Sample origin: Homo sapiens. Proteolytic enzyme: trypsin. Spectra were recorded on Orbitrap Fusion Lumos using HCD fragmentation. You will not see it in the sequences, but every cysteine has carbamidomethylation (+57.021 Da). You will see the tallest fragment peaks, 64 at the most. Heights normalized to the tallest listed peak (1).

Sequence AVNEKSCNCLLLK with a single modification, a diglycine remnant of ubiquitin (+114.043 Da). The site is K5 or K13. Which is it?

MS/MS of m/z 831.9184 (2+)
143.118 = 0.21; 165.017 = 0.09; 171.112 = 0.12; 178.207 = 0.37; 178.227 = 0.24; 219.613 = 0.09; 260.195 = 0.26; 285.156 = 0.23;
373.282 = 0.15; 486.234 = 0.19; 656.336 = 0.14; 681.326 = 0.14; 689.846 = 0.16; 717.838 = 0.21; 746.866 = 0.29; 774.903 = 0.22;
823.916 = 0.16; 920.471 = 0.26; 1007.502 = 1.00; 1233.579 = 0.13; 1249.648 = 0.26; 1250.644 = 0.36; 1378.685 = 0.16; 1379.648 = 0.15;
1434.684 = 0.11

Site assignment: K5 (AVNEK[GG]SCNCLLLK). Judged by y(2) at 260.195, y(7) at 920.471 and y(8) at 1007.502, the fit is to K5 and not to K13.

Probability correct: 99%
Peak annotations:
| m/z | ion |
|---|---|
| 260.195 | y(2) |
| 373.282 | y(3) |
| 920.471 | y(7) |
| 1007.502 | y(8) |
| 1249.648 | y(9) |
| 1378.685 | y(10) |
| 689.846 | y(10)(2+) |
| 746.866 | y(11)(2+) |
| 171.112 | b(2) |
| 285.156 | b(3) |
| 656.336 | b(5) |
| 681.326 | y(10)-NH3(2+) |
| 143.118 | a(2) |
| 486.234 | int NEK[GG] |
| 1250.644 | y(9) iso1 |